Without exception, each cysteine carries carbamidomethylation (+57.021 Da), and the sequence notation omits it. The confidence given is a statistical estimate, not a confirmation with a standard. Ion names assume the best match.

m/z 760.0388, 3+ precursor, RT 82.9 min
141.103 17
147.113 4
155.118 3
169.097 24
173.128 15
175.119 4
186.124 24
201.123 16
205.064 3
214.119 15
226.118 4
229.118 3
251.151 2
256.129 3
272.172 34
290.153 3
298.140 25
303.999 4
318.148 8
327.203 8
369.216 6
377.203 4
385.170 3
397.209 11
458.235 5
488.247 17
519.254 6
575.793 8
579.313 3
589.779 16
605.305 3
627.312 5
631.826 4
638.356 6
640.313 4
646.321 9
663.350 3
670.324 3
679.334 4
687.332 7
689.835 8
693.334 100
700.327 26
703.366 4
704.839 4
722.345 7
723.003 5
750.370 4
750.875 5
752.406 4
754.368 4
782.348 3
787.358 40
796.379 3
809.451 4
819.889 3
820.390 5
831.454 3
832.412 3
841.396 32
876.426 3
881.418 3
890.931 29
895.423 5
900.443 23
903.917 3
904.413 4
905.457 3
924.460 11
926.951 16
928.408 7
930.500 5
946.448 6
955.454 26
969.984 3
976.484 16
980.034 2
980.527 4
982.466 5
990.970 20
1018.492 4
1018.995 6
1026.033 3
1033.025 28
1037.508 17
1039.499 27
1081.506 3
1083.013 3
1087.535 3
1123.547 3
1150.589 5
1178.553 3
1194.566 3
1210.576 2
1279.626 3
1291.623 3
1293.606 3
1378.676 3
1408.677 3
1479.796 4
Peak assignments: 175.119 y1, 272.172 y2, 488.247 y4, 700.327 y6, 787.358 y7, 900.443 y8, 1037.508 y9, 519.254 y9++, 1150.589 y10, 575.793 y10++, 1279.626 y11, 640.313 y11++, 1408.677 y12, 704.839 y12++, 841.396 y14++, 890.931 y15++, 955.454 y16++, 990.970 y17++, 1039.499 y18++, 693.334 y18+++, 1083.013 y19++, 722.345 y19+++, 201.123 b2, 369.216 b4, 1378.676 b12, 689.835 b12++, 946.448 y16-H2O++, 982.466 y17-NH3++, 579.313 b6-H2O, 173.128 a2, 754.368 parent-NH3+++, 141.103 internal PA-CO, 169.097 internal PA, 229.118 internal EV, 251.151 internal LH, 256.129 internal SPA, 298.140 internal PAE, 385.170 internal SPAE, 397.209 internal PAEV, 670.324 internal PAEVCL
Proposed peptide: LSPAEVCLEELHLSPDSEPR - near certain
Mods: only the fixed ones
Formula: C97H156N26O35S
Precursor error: -0.1 ppm
Share of listed intensity explained: 64%
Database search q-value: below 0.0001
Protein match: Lymphocyte specific protein 1 (LSP1, A0AAA9S939)
Position in protein: 311-330
Order taken from the database: C7-L8, P15-D16, S17-E18

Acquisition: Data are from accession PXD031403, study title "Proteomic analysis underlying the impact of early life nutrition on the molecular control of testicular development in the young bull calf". The origin of the sample is Bos taurus. Experimental condition: material: testes parenchyma. The peptides come from proteins digested with trypsin. Spectra were acquired by HCD fragmentation; the instrument was Q Exactive.